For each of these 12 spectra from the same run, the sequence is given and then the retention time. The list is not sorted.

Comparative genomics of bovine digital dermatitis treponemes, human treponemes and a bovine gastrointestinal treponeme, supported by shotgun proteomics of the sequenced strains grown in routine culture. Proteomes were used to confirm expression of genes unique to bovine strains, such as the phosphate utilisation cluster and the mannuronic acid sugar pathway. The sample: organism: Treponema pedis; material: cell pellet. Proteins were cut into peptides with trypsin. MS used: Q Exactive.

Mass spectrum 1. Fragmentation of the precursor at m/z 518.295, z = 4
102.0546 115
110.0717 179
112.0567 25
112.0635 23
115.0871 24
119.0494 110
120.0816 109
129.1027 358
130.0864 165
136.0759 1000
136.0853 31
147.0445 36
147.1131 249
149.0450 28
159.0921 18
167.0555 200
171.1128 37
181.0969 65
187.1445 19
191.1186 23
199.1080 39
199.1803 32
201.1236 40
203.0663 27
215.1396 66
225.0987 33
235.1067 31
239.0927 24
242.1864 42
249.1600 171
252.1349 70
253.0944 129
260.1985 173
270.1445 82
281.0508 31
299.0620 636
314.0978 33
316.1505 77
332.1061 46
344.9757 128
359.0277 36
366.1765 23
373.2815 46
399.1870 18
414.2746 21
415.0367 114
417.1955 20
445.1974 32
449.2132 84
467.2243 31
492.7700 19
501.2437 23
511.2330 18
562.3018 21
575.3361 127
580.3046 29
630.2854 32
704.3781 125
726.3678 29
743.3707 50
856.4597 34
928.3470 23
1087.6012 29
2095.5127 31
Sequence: YIDHTLLKPTALESDIIK 99%
Fragment matches:
  136.08 imm(Y)
  129.10 y1-H2O
  147.11 y1
  110.07 imm(H)
  260.20 y2
  249.16 a2
  130.09 y1-NH3
  253.09 internal DH
  575.34 y5
  704.38 y6
  102.05 imm(E)
  270.14 internal PTA
  316.15 internal SDI
  252.13 internal PTA-H2O
  215.14 internal TL
  181.10 internal PT-H2O
  743.37 b6
  332.11 internal ESD
  373.28 y3
  242.19 y2-H2O
  199.11 internal PT
  171.11 internal PT-CO
  856.46 b7
  314.10 internal ESD-H2O
  225.10 internal DH-CO
  630.29 b5
  467.22 internal IDHT
  203.07 internal SD
  366.18 internal IDH
  492.77 b8^2
  187.14 y3^2
  511.23 b4-H2O
Elution time: 51.3 minutes

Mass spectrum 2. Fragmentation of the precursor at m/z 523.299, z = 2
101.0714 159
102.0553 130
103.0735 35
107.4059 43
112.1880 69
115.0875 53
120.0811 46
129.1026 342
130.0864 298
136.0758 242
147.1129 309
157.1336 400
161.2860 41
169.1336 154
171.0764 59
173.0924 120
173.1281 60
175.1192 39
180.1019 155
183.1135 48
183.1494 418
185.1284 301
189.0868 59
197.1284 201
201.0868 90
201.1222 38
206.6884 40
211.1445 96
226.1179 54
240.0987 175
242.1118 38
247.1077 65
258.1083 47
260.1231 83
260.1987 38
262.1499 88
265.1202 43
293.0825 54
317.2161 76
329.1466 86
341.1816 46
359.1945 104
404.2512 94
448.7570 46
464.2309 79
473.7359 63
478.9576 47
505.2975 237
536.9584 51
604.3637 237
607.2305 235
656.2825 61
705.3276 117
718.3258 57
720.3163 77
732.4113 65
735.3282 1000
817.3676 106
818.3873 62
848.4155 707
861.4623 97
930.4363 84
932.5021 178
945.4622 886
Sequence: IAEQVTSAVK 99%
Fragment matches:
  157.13 a2
  129.10 y1-H2O
  147.11 y1
  185.13 b2
  130.09 y1-NH3
  505.30 y5
  604.36 y6
  932.50 y9
  101.07 imm(Q)
  102.06 imm(E)
  359.19 internal VTSA
  861.46 y8
  404.25 y4
  329.15 internal AEQ
  260.12 internal TSA
  317.22 y3
  732.41 y7
  242.11 internal TSA-H2O
Elution time: 27.7 minutes

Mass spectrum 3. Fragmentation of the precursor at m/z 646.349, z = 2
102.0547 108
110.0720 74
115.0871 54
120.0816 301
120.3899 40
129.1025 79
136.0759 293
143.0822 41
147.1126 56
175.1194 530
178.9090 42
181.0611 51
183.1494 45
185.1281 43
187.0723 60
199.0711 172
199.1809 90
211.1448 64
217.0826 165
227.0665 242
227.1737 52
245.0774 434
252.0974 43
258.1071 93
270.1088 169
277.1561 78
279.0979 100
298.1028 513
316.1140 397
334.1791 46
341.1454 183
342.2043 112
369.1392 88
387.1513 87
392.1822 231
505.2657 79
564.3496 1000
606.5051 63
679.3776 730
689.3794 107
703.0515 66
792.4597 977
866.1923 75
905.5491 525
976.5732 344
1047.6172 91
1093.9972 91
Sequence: EDAALIDYLLR 99%
Fragment matches:
  564.35 y4
  792.46 y6
  679.38 y5
  175.12 y1
  905.55 y7
  298.10 b3-H2O
  245.08 b2
  316.11 b3
  976.57 y8
  136.08 imm(Y)
  227.07 b2-H2O
  392.18 internal IDY
  217.08 a2
  342.20 internal LID
  102.05 a1
  279.10 internal DY
  258.11 internal DAA
  1047.62 y9
  199.18 internal LI-CO
  369.14 b4-H2O
  387.15 b4
  505.27 internal LIDY
  277.16 internal YL
  187.07 internal DA
  115.09 internal AA-CO
  227.17 internal LI
  185.13 internal AL
  143.08 internal AA
Elution time: 67.9 minutes

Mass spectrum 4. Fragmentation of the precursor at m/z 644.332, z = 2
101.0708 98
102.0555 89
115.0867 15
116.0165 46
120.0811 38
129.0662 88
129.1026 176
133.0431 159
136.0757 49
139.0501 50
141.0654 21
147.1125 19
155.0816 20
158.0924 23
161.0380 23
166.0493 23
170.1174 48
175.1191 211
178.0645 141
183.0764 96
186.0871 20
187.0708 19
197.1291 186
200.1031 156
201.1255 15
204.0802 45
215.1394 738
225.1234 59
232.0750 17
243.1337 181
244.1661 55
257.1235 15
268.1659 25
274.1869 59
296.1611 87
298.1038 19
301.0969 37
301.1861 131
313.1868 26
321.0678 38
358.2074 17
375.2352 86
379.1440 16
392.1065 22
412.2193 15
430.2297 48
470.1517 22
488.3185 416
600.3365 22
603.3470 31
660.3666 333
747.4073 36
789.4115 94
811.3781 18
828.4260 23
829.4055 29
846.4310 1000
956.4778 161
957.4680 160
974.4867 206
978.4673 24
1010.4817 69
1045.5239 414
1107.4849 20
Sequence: EIAQGEGDLTVR 99%
Fragment matches:
  846.43 y8
  215.14 a2
  488.32 y4
  1045.52 y10
  660.37 y6
  175.12 y1
  974.49 y9
  243.13 b2
  956.48 y9-H2O
  957.47 y9-NH3
  200.10 internal AQ
  101.07 imm(Q)
  789.41 y7
  102.06 a1
  296.16 b3-H2O
  375.24 y3
  225.12 b2-H2O
  274.19 y2
  603.35 y5
  829.41 y8-NH3
  313.19 internal IAQ
  828.43 y8-H2O
  158.09 y1-NH3
  186.09 internal QG
  187.07 internal GE
  358.21 y3-NH3
  257.12 internal AQG
Likely interfering peptide: C(+57.02)C(+57.02)AADDKEAC(+57.02)FAVEGPK/3 at m/z 643.27, with y1 147.11, y2 244.17, y3 301.19, b2 321.07, b3 392.11, y4 430.23, y6 600.34, y7 747.41, y9 978.47
Elution time: 32.3 minutes

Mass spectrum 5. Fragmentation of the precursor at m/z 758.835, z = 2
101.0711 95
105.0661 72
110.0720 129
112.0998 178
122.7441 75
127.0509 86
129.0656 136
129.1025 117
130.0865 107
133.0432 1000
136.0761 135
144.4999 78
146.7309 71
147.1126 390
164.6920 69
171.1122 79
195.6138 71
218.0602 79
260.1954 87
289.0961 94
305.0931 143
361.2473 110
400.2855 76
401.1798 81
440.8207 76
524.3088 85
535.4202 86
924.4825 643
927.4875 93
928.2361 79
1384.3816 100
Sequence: GAC(+57.02)GSC(+57.02)PMATYTLK 99%
Fragment matches:
  133.04 imm(C(cam))
  924.48 y8
  147.11 y1
  305.09 internal C(+57.02)GS
  129.07 b2
  136.08 imm(Y)
  129.10 y1-H2O
  361.25 y3
  130.09 y1-NH3
  101.07 a2
  289.10 b3
  260.20 y2
  524.31 y4
Elution time: 37.2 minutes

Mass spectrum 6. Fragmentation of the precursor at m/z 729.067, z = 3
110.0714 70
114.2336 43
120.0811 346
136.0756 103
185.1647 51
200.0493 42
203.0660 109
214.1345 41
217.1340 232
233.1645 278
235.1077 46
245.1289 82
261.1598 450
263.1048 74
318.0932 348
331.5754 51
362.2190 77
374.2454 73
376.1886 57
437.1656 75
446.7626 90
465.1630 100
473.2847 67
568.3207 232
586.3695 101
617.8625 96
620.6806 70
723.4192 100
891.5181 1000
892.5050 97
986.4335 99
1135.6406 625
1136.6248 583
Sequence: SDDFLIFLVPFPAHLAQVR 99%
Fragment matches:
  891.52 y8
  1135.64 y10
  261.16 internal FL
  318.09 b3
  120.08 imm(F)
  233.16 internal FL-CO
  217.13 internal PF-CO
  568.32 y10^2
  203.07 b2
  586.37 y5
  465.16 b4
  723.42 y6
  617.86 y11^2
  245.13 internal PF
  362.22 y6^2
  437.17 a4
  263.10 internal DF
  374.25 internal FLI
  110.07 imm(H)
  473.28 y4
  376.19 internal DFL
  235.11 internal DF-CO
Elution time: 77.5 minutes

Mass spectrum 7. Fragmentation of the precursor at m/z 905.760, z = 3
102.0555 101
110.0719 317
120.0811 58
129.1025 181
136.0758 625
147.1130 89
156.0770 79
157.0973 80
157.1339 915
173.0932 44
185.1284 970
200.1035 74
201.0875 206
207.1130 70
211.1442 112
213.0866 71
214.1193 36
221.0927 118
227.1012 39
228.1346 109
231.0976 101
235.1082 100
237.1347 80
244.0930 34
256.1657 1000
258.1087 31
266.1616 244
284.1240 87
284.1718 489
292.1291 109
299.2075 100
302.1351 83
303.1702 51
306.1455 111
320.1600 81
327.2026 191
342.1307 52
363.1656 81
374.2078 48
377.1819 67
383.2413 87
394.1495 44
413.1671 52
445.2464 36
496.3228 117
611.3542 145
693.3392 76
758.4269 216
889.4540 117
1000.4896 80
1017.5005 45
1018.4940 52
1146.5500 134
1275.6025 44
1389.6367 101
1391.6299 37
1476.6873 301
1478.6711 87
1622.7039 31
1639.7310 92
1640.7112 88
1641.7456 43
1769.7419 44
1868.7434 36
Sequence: ALAAYGVAETEYSNEEQMFDLVHK 99%
Fragment matches:
  256.17 b3
  185.13 b2
  157.13 a2
  136.08 imm(Y)
  284.17 y2
  110.07 imm(H)
  1476.69 y12
  266.16 y2-H2O
  758.43 y6
  201.09 internal AE
  327.20 b4
  129.10 y1-H2O
  611.35 y5
  1146.55 y9
  221.09 internal YG
  889.45 y7
  496.32 y4
  306.15 internal AAY
  228.13 internal GVA
  292.13 internal AYG
  1389.64 y11
  231.10 internal ET
  102.06 imm(E)
  235.11 internal AY
  299.21 a4
  1639.73 y13
  147.11 y1
  284.12 internal AET-H2O
  383.24 y3
  302.14 internal AET
  363.17 internal AAYG
  320.16 internal YGV
  157.10 internal GV
  237.13 internal VH
  1000.49 y8-NH3
  213.09 internal ET-H2O
  207.11 internal AY-CO
  120.08 imm(F)
  1017.50 y8
  1275.60 y10
  173.09 internal AE-CO
  244.09 internal NE
  258.11 internal EQ
  1622.70 y13-NH3
Elution time: 58.6 minutes

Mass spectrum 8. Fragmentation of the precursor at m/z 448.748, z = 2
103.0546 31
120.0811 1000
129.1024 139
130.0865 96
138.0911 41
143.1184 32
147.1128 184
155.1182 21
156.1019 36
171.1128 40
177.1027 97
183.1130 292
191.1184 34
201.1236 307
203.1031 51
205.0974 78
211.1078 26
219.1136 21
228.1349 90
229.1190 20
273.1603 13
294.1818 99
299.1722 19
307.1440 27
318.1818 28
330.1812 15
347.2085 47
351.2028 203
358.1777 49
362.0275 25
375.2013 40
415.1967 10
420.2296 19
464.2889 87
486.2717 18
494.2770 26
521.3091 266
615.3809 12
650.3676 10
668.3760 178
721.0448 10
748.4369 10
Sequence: EVFGLGFK 99%
Fragment matches:
  120.08 imm(F)
  201.12 a2
  521.31 y5
  351.20 y3
  147.11 y1
  668.38 y6
  129.10 y1-H2O
  294.18 y2
  177.10 internal FG-CO
  130.09 y1-NH3
  228.13 internal GLG
  464.29 y4
  205.10 internal FG
  358.18 b3-H2O
  375.20 internal FGLG
  171.11 internal GL
  143.12 internal GL-CO
  318.18 internal FGL
  211.11 b2-H2O
  229.12 b2
  415.20 b4-H2O
Elution time: 49.6 minutes

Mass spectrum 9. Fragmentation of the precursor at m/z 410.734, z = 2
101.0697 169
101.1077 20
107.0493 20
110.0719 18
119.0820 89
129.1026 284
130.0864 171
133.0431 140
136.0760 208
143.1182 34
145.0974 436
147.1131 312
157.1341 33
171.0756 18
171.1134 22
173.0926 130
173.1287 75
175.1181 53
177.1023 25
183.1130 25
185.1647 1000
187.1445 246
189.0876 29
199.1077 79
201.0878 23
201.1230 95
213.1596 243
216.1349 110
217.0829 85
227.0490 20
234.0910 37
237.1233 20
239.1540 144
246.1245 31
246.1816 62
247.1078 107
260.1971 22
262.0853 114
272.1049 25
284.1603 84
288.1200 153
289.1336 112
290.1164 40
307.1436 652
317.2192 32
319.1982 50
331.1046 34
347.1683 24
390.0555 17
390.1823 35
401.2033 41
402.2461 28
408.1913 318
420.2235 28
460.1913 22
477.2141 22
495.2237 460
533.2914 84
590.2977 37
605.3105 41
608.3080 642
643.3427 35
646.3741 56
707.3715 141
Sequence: IVLSTC(+57.02)K 99%
Fragment matches:
  185.16 a2
  307.14 y2
  608.31 y5
  495.22 y4
  408.19 y3
  147.11 y1
  129.10 y1-H2O
  213.16 b2
  130.09 y1-NH3
  707.37 y6
  133.04 imm(C(cam))
  262.09 internal TC(+57.02)
  289.13 y2-H2O
  201.12 internal LS
  173.13 internal LS-CO
  290.12 y2-NH3
  234.09 internal TC(+57.02)-CO
  590.30 y5-H2O
  390.18 y3-H2O
  189.09 internal ST
  183.11 internal LS-H2O
  477.21 y4-H2O
  101.11 imm(K)
  171.08 internal ST-H2O
Elution time: 24.0 minutes

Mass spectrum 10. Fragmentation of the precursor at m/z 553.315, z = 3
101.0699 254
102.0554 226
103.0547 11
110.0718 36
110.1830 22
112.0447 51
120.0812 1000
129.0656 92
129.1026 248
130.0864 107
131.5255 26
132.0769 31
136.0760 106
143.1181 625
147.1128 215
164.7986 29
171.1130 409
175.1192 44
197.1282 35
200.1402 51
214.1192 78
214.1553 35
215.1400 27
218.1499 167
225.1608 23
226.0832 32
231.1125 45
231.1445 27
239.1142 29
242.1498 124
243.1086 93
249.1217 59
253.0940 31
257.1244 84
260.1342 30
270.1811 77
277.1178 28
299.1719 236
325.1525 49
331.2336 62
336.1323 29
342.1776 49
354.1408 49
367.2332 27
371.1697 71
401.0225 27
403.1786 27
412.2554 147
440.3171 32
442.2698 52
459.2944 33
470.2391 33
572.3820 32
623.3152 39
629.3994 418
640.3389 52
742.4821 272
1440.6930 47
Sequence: AVVNQQFELGIQIAK 99%
Fragment matches:
  120.08 imm(F)
  143.12 a2
  629.40 y6
  171.11 b2
  742.48 y7
  101.07 imm(Q)
  129.10 y1-H2O
  299.17 internal GIQ
  102.06 imm(E)
  147.11 y1
  218.15 y2
  412.26 internal LGIQ
  242.15 internal IQ
  130.09 y1-NH3
  243.11 internal NQ
  257.12 internal QQ
  214.12 internal VN
  270.18 b3
  371.17 internal NQQ
  331.23 y3
  249.12 internal FE-CO
  442.27 y4-NH3
  640.34 b6
  200.14 y2-H2O
  342.18 internal VNQ
  623.32 b6-NH3
  214.16 internal IQ-CO
  470.24 internal VNQQ
  459.29 y4
  572.38 y5
  277.12 internal FE
Elution time: 53.3 minutes

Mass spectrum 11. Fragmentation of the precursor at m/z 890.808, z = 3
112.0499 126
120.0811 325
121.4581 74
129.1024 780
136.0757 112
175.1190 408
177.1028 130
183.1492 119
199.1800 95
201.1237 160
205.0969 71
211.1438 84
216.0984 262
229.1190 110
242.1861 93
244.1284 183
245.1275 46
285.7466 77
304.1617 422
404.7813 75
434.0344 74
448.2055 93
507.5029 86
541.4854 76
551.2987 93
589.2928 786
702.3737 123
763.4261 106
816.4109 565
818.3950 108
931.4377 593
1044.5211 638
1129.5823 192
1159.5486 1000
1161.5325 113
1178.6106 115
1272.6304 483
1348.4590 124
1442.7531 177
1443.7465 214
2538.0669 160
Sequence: IKPLESTC(+57.02)SIVGIIDLDNIGVEER 99%
Fragment matches:
  1159.55 y10
  589.29 y5
  1044.52 y9
  931.44 y8
  816.41 y7
  1272.63 y11
  304.16 y2
  175.12 y1
  1443.75 y13 13C
  1129.58 b10
  1442.75 y13
  201.12 internal SI
  702.37 y6
  183.15 internal PL-CO
  242.19 b2
  211.14 internal PL
Elution time: 66.2 minutes

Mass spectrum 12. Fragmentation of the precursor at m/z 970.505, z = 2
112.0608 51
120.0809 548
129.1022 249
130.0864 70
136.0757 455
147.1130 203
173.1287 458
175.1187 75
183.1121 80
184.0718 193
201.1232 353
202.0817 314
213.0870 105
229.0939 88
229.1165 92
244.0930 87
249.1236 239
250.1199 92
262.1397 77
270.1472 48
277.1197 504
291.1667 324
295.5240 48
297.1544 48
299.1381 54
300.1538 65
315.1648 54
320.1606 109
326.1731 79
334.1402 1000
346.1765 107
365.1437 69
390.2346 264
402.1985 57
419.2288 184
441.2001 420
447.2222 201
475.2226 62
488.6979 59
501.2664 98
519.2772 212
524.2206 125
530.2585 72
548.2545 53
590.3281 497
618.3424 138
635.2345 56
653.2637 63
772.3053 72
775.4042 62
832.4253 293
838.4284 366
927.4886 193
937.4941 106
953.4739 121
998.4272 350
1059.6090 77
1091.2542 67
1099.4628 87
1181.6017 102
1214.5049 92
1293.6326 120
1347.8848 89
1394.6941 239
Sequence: FEGLVTLNEVGYVEVGSK 99%
Fragment matches:
  334.14 b3
  120.08 imm(F)
  277.12 b2
  173.13 internal VT-CO
  136.08 imm(Y)
  838.43 y8
  201.12 internal VT
  291.17 y3
  390.23 y4
  129.10 y1-H2O
  249.12 a2
  519.28 y5
  147.11 y1
  447.22 b4
  419.23 a4
  618.34 y6
  320.16 internal VGY
  937.49 y9
  501.27 y5-H2O
  229.12 internal EV
  244.09 internal NE
  183.11 internal VT-H2O
  130.09 y1-NH3
  300.15 internal EGL
Elution time: 61.8 minutes